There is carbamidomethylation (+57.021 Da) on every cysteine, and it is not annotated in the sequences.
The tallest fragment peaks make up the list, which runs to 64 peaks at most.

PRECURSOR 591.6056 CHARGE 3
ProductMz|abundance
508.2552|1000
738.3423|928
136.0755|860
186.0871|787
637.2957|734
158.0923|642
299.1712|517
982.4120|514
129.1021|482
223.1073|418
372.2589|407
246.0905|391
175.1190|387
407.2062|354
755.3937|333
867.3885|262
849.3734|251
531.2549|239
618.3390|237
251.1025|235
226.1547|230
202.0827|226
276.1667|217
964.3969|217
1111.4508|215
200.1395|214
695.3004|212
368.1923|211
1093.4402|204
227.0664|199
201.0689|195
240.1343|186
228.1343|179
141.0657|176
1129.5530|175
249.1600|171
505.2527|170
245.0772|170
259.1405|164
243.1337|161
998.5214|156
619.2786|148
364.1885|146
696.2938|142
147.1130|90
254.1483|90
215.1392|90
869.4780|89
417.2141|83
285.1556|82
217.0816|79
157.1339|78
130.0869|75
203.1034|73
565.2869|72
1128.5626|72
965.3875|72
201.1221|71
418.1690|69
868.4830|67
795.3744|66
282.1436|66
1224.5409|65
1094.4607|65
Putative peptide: NAISYLQ(deam)DETETMTR (highly likely)
Modifications: deamidation on Q7
Elemental formula: C73H117N19O30S
Theoretical neutral mass: 1771.7934 Da
Precursor error: +0.9 ppm
Explained intensity: 64%
Cleavages seen: 12 of 14
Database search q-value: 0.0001
Neutral mass: 1771.795 Da
Order taken from the database: N1-A2, S4-Y5
Annotated peaks: 136.08 (Imm-Y) | 158.09 (a2) | 175.12 (y1) | 186.09 (b2) | 201.12 (internal IS) | 215.14 (internal LQ(deam)-CO) | 217.08 (internal Q(deam)D-CO) | 223.11 (internal SY-CO) | 243.13 (internal LQ(deam)) | 245.08 (internal Q(deam)D) | 251.10 (internal SY) | 259.14 (y2-NH3) | 276.17 (y2) | 282.14 (b3-NH3) | 299.17 (b3) | 364.19 (internal ISY) | 368.19 (b4-H2O) | 407.21 (y3) | 508.26 (y4) | 531.25 (b5-H2O) | 637.30 (y5) | 738.34 (y6) | 849.37 (y7-H2O) | 867.39 (y7) | 964.40 (y8-H2O) | 965.39 (y8-NH3) | 982.41 (y8) | 1093.44 (y9-H2O) | 1111.45 (y9) | 1224.54 (y10)

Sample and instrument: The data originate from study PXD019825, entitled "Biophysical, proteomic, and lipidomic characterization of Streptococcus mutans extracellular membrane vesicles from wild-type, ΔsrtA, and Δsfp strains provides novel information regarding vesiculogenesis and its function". Taxon: Streptococcus mutans serotype C. Recorded for this sample: material: cytoplasmic membrane; medium: Terleckyj defined medium; genotype: srtA deletion. Cleaved with trypsin. Mass spectrometer used: Q Exactive HF.